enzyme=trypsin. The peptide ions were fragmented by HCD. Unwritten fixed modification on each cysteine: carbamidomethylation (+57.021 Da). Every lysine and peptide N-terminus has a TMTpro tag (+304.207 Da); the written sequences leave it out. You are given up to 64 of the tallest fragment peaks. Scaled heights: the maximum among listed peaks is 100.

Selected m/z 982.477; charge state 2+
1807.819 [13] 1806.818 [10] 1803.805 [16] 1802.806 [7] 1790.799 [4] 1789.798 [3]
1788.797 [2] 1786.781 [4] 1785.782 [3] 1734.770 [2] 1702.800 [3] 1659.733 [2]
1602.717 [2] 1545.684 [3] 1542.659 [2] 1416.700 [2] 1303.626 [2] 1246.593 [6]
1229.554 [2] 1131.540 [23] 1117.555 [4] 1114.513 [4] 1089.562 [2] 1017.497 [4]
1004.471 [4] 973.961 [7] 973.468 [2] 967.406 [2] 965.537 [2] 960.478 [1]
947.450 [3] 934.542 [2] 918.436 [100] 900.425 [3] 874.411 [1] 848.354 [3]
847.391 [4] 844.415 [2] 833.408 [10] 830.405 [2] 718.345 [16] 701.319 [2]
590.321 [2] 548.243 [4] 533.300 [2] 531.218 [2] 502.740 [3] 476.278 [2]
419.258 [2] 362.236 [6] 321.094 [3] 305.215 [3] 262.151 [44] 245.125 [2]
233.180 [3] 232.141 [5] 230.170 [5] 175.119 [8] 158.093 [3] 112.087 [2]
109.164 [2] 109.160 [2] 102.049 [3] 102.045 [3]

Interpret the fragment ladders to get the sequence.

Neutral precursor mass: 1962.939 Da, from m/z 982.477 at charge 2+.

Beginning at water plus a proton (19.018), read the y ions from the C-terminus:
y1 175.119: +156.101 = R
y2 262.151: +87.032 = S
y? 548.243: +286.092 = a gap, left open
y? 718.345: +170.102 = a gap that fits A + V, or G + L/I (order open)
y? 847.391: +129.046 = E
y? 960.478: +113.087 = L/I
y? 1017.497: +57.019 = G
y? 1131.540: +114.043 = N
y? 1545.684: +414.144 = a gap, left open
y? 1602.717: +57.033 = G
From the last y ion up to MH+: 361.23 = G with the terminal +304.21

b-ion ladder, read starting at the N-terminus, from a single proton (1.007):
b1 362.236: +361.229 = G with the terminal +304.21
b2 419.258: +57.022 = G
b3 476.278: +57.020 = G
b4 533.300: +57.022 = G
b5 590.321: +57.021 = G
b7 833.408: +243.087 = a gap that fits D + Q, or E + N, or G + W (order open)
b8 947.450: +114.042 = N
b9 1004.471: +57.021 = G
b10 1117.555: +113.084 = L/I
b11 1246.593: +129.038 = E
b12 1303.626: +57.033 = G
b13 1416.700: +113.074 = L/I
b? 1702.800: +286.100 = a gap, left open
Difference between MH+ less water and the last b ion: 243.14 = a gap that fits R + S (order open)

These steps get as far as GGGGG[243.087 Da]NGLEGL[286.100 Da]SR, leaving the gaps open. L = Leu or Ile.

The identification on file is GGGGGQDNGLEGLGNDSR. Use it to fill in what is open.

243.087: QD, 243.086 by calculation
286.100: GND, 286.091 by calculation
Total: 1962.932 Da calculated, 1962.939 Da from the precursor.

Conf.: 99%
Interpreted peaks: {"262.15": "y2", "1131.54": "y11", "718.35": "y7", "833.41": "b7", "175.12": "y1", "973.96": "prec-NH3++", "1246.59": "b11", "362.24": "b1", "548.24": "y5", "1004.47": "b9", "1017.50": "y10", "1117.56": "b10", "847.39": "y8", "1114.51": "y11-NH3", "947.45": "b8", "1545.68": "y16", "1702.80": "b16", "305.22": "cleaved tag", "158.09": "y1-NH3", "476.28": "b3", "973.47": "prec-H2O++", "701.32": "y7-NH3", "1303.63": "b12", "245.13": "y2-NH3", "1602.72": "y17", "533.30": "b4", "419.26": "b2", "112.09": "Imm-R-NH3", "1089.56": "a10", "590.32": "b5", "531.22": "y5-NH3", "1416.70": "b13", "960.48": "y9"}